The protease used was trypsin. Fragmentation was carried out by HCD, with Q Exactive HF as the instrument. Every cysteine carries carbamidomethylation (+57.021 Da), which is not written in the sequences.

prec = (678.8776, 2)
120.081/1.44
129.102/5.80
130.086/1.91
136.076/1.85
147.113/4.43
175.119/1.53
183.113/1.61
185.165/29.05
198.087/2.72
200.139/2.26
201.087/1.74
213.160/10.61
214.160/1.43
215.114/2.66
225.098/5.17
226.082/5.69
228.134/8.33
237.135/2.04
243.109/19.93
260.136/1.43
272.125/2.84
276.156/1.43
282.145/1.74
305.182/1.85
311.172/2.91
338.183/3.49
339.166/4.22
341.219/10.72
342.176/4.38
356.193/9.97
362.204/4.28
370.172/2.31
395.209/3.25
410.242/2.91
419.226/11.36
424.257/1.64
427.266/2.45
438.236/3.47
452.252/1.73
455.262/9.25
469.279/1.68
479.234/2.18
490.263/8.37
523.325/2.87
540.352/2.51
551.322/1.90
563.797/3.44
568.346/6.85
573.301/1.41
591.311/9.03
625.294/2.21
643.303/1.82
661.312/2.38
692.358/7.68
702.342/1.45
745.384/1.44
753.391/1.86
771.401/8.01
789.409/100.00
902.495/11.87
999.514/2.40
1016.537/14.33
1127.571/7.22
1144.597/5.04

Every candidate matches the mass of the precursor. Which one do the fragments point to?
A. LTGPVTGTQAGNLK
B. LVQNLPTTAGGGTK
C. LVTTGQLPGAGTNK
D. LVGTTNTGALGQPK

Answer B: LVQNLPTTAGGGTK. Matched b and y ions per candidate: 1 for A, 16 for B, 6 for C and 3 for D.

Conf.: confident, 99%
Fragment assignments:
  129.102 y1-H2O
  130.086 y1-NH3
  147.113 y1
  185.165 a2
  200.139 int(VQ-CO)
  213.160 b2
  215.114 int(QN-CO)
  228.134 int(VQ)
  243.109 int(QN)
  305.182 y3
  341.219 b3
  342.176 int(VQN)
  356.193 int(QNL)
  362.204 y4
  395.209 y9²⁺
  419.226 y5
  427.266 a4
  438.236 b4-NH3
  455.262 b4
  490.263 y6
  540.352 a5
  551.322 b5-NH3
  563.797 y12-H2O²⁺
  568.346 b5
  573.301 y7-H2O
  591.311 y7
  692.358 y8
  771.401 y9-H2O
  789.409 y9
  902.495 y10
  999.514 y11-NH3
  1016.537 y11
  1127.571 y12-NH3
  1144.597 y12